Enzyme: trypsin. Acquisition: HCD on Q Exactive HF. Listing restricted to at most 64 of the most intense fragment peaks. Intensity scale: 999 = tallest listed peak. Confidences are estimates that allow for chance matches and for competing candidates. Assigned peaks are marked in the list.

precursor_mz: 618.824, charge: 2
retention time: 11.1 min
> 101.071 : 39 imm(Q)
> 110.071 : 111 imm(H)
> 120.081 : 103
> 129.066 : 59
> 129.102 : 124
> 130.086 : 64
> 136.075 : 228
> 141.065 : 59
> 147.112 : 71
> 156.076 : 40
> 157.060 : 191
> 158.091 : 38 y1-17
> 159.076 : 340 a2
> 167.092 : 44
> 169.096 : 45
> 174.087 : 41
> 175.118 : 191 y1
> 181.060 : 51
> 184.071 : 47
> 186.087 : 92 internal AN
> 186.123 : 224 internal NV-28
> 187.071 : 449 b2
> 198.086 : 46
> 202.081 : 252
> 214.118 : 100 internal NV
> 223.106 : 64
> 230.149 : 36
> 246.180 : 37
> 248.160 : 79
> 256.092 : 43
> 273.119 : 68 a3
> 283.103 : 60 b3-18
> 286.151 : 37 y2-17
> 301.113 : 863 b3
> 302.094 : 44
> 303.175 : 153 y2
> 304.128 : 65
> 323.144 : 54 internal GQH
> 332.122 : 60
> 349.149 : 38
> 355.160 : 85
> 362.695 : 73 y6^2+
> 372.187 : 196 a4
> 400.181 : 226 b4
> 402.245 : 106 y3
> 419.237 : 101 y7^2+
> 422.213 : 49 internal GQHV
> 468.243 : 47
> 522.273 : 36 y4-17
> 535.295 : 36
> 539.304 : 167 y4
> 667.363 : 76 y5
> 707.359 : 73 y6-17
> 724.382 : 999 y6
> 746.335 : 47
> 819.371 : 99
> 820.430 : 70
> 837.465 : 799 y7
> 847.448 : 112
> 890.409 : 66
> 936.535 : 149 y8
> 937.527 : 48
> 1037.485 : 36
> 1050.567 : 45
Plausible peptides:
1. DANVIGQHVQR (confidence 99%)
Modifications: none | Chemical formula: C51H85N19O17 | Cleavages seen: 9 of 10 | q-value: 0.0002 | Measured neutral mass: 1235.633 Da